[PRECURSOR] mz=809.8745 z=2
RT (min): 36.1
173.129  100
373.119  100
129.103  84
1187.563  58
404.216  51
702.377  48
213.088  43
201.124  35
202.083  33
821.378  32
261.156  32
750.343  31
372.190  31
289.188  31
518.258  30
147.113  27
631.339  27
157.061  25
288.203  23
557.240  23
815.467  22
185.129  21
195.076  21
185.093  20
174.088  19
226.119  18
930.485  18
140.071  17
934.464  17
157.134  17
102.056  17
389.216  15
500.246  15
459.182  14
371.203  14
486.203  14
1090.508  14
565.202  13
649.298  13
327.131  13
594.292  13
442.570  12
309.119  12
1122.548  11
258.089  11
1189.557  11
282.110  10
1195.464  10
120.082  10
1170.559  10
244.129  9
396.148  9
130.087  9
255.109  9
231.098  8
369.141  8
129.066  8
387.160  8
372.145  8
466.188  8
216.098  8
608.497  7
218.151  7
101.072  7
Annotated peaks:
  147.11 y1
  261.16 y2
  389.22 y3
  518.26 y4
  631.34 y5
  702.38 y6
  815.47 y7
  930.49 y8
  1090.51 y9
  1187.56 y10
  594.29 y10^2
  231.10 b2
  129.10 y1-18
  130.09 y1-17
  244.13 y2-17
  371.20 y3-18
  372.19 y3-17
  500.25 y4-18
  1170.56 y10-17
  213.09 b2-18
  327.13 b3-18
  102.06 a1
  373.12 int(PC[+57.0215]D)
  486.20 int(PC[+57.0215]DI)
  557.24 int(PC[+57.0215]DIA)
  101.07 immonium Q
ID: ETNSPC[+57.0215]DIALEQNK, 0.99
Precursor error: +2.5 ppm; Intensity explained: 49%; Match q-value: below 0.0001; Observed mass: 1617.734 Da; Residues whose order the peaks leave open: E1-T2, N3-S4

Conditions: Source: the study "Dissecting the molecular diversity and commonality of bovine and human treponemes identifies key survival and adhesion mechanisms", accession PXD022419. Sample details: material: cell pellet. Protease for the digest: trypsin. The spectra were recorded on Q Exactive.